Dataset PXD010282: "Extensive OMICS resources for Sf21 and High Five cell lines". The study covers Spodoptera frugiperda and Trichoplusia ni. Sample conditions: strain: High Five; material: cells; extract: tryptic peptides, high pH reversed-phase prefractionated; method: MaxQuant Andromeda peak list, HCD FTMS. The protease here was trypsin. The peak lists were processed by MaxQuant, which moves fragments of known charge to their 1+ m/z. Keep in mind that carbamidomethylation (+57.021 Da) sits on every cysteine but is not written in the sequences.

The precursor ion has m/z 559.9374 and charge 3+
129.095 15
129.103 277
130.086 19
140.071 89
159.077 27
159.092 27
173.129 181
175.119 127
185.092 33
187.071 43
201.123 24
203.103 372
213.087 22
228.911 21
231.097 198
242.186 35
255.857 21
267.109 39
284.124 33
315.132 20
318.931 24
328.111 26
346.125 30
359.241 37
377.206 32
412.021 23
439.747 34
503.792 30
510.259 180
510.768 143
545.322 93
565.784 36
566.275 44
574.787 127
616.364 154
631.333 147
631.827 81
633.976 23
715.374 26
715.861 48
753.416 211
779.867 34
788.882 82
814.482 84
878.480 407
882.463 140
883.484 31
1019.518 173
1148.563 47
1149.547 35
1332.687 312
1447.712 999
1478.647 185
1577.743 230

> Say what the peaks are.
1447.712: y12
203.103: a2
1332.687: y11
753.416: y6
231.097: b2
510.259: y8(2+)
1019.518: y8
616.364: y5
631.333: y10(2+)
882.463: y7
175.119: y1
574.787: y9(2+)
545.322: y4
788.882: y13(2+)
1148.563: y9
566.275: y9-NH3(2+)
187.071: DA internal
267.109: EH internal
359.241: y3
565.784: y9-H2O(2+)
779.867: y13-H2O(2+)
346.125: b3
159.077: DA-CO internal
159.092: imm W
328.111: b3-H2O
213.087: b2-H2O

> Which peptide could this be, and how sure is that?
1) TEDALEHEHAWLAR (almost certain, 99%)

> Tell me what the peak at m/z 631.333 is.
The ion observed at m/z 631.333 is y10(2+). It represents the last 10 residues (LEHEHAWLAR), charge 2+.

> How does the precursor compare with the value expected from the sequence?
The mass error is -0.2 ppm, as the calculated m/z is 559.9375.